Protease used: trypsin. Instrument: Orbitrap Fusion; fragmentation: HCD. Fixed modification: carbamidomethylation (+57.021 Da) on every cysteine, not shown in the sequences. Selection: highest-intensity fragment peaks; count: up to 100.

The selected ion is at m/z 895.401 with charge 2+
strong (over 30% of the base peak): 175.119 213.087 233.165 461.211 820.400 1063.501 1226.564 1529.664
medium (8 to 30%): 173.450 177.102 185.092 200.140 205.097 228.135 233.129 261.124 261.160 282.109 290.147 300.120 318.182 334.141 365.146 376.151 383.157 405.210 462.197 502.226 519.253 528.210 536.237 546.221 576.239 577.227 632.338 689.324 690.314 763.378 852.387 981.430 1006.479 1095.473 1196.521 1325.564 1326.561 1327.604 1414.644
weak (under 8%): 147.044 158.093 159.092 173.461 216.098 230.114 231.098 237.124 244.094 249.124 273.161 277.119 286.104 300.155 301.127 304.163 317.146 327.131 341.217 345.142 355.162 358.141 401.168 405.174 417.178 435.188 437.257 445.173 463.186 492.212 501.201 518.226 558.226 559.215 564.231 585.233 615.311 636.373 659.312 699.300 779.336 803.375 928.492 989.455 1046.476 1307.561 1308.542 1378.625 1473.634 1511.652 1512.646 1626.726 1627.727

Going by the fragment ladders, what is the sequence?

Neutral precursor mass: 1788.787 Da, from m/z 895.401 at charge 2+.

y series | from C-terminus | start H2O + H+ (19.018):
y1 175.119: +156.101 = R
y2 304.163: +129.044 = E
y3 405.210: +101.047 = T
y4 519.253: +114.043 = N
y5 632.338: +113.085 = L/I
y6 763.378: +131.040 = M
y7 820.400: +57.022 = G
y8 1006.479: +186.079 = W
y9 1063.501: +57.022 = G
y10 1226.564: +163.063 = Y
y11 1327.604: +101.040 = T
y12 1414.644: +87.040 = S
y13 1529.664: +115.020 = D
y14 1626.726: +97.062 = P
The gap from the last y ion to the whole peptide (MH+) is 163.07, which corresponds to Y

From the N-terminus, the b series, with one proton (1.007) as its origin:
b2 261.124: +260.117 = a gap that fits L/I + M(+15.99), or P + Y (order open)
b3 376.151: +115.027 = D
b4 463.186: +87.035 = S
b5 564.231: +101.045 = T

The match is the peptide YPDSTYGWGMLNTER. Its calculated mass is 1788.778 Da. The masses do not tell L from I, so that choice is not read from the ladders.

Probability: 0.99
Fragment annotation: 175.119 y1 +R | 304.163 y2 +E | 405.210 y3 +T | 519.253 y4 +N | 632.338 y5 +L | 763.378 y6 +M | 820.400 y7 +G | 1006.479 y8 +W | 1063.501 y9 +G | 1226.564 y10 +Y | 1327.604 y11 +T | 1414.644 y12 +S | 1529.664 y13 +D | 1626.726 y14 +P | 261.124 b2 +YP | 376.151 b3 +D | 463.186 b4 +S | 564.231 b5 +T | 158.093 y1-NH3 | 502.226 y4-NH3 | 615.311 y5-NH3 | 803.375 y7-NH3 | 989.455 y8-NH3 | 1046.476 y9-NH3 | 1511.652 y13-H2O | 1512.646 y13-NH3 | 358.141 b3-H2O | 445.173 b4-H2O | 546.221 b5-H2O | 233.129 a2 | 435.188 a4 | 536.237 a5 | 185.092 int. PD-CO | 200.140 int. LN-CO | 213.087 int. PD | 216.098 int. NT | 228.135 int. LN | 231.098 int. TE | 282.109 int. PDS-H2O | 300.120 int. PDS | 327.131 int. NTE-H2O | 345.142 int. NTE | 401.168 int. PDST | 159.092 imm. W | 1627.727 y14 iso1